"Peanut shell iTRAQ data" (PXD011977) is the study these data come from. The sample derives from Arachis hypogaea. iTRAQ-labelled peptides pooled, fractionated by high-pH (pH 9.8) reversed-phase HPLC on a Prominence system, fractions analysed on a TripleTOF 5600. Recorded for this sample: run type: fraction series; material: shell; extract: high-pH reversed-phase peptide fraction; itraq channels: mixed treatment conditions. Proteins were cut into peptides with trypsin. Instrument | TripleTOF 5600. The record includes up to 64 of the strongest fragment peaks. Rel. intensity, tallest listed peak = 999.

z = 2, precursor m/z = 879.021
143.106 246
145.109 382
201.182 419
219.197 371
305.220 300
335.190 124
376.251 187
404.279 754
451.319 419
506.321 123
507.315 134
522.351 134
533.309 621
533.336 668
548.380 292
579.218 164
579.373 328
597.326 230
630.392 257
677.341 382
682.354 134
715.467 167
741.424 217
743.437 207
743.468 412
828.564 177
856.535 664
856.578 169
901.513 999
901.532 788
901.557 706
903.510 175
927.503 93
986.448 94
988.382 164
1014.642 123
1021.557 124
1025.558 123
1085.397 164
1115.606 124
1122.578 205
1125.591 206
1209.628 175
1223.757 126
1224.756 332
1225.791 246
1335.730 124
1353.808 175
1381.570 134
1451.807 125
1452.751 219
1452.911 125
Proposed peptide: (itraq8)-VEPLLPPQGAK(itraq8), probability 0.99
Modified residues: an iTRAQ 8-plex tag on the N-terminus and an iTRAQ 8-plex tag on K11
Theoretical neutral mass: 1756.0708 Da
Neutral mass: 1756.027 Da
Labelled peaks:
143.106 246 ?
145.109 382 ?
201.182 419 ?
219.197 371 ?
305.220 300 ?
335.190 124 ?
376.251 187 ?
404.279 754 b(1)
451.319 419 y(1)
506.321 123 ?
507.315 134 ?
522.351 134 y(2)
533.309 621 ?
533.336 668 ?
548.380 292 ?
579.218 164 ?
579.373 328 y(3)
597.326 230 ?
630.392 257 ?
677.341 382 ?
682.354 134 ?
715.467 167 a(4)
741.424 217 ?
743.437 207 ?
743.468 412 b(4)
828.564 177 ?
856.535 664 b(5)
856.578 169 ?
901.513 999 ?
901.532 788 y(6)
901.557 706 ?
903.510 175 ?
927.503 93 ?
986.448 94 ?
988.382 164 ?
1014.642 123 y(7)
1021.557 124 ?
1025.558 123 ?
1085.397 164 ?
1115.606 124 ?
1122.578 205 ?
1125.591 206 ?
1209.628 175 ?
1223.757 126 ?
1224.756 332 y(9)
1225.791 246 ?
1335.730 124 ?
1353.808 175 y(10)
1381.570 134 ?
1451.807 125 ?
1452.751 219 ?
1452.911 125 ?